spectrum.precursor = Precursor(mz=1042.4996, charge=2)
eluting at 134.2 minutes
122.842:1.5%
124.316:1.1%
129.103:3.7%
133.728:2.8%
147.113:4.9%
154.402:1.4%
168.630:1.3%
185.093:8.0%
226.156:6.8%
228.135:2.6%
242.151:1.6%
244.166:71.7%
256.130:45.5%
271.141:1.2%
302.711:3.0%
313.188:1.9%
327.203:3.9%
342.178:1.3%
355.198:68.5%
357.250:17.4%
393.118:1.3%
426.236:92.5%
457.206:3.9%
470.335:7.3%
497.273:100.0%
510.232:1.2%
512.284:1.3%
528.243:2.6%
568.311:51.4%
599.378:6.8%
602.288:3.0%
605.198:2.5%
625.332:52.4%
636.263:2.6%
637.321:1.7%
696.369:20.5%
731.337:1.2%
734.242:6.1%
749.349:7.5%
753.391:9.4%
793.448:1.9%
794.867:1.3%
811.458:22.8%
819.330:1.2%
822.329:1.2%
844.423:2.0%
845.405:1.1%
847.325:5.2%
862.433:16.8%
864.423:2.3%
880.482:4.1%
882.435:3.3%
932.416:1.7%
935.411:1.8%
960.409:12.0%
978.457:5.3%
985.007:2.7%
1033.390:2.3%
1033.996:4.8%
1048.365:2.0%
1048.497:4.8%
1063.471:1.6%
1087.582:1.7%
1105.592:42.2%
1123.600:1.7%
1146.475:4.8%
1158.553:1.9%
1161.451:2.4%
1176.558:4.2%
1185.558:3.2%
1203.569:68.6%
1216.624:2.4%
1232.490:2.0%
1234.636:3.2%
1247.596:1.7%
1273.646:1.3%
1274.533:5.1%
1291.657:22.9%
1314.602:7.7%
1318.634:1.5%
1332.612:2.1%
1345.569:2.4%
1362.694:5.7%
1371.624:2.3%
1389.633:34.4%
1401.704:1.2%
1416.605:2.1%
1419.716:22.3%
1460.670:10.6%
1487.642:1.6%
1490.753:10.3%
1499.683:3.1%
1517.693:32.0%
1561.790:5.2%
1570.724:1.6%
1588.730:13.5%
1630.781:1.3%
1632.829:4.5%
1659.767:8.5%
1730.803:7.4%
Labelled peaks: 147.113 (y(1) +K); 244.166 (y(2) +P); 242.151 (b(2) +LQ); 313.188 (b(3) +A); 129.103 (y(1)-H2O); 226.156 (y(2)-H2O)
Putative peptide: LQANLT(ph)FDPAALLPGAS(ph)PK
Estimated probability: 90%
Elemental formula: C88H144N22O32P2; Precursor error: +2.6 ppm; Share of listed intensity explained: 8%; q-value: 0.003; Protein: CapZ-interacting protein (RCSD1, Q6JBY9); Location: 89-107; Organism: Homo sapiens

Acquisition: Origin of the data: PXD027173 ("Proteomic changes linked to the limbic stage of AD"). The specimen is from Homo sapiens. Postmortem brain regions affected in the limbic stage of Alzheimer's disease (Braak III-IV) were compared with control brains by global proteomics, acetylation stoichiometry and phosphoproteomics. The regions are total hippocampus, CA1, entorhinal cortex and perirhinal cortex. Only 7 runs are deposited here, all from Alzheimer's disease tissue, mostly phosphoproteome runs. The peptides result from digestion with trypsin. Data were collected with HCD fragmentation on Q Exactive HF.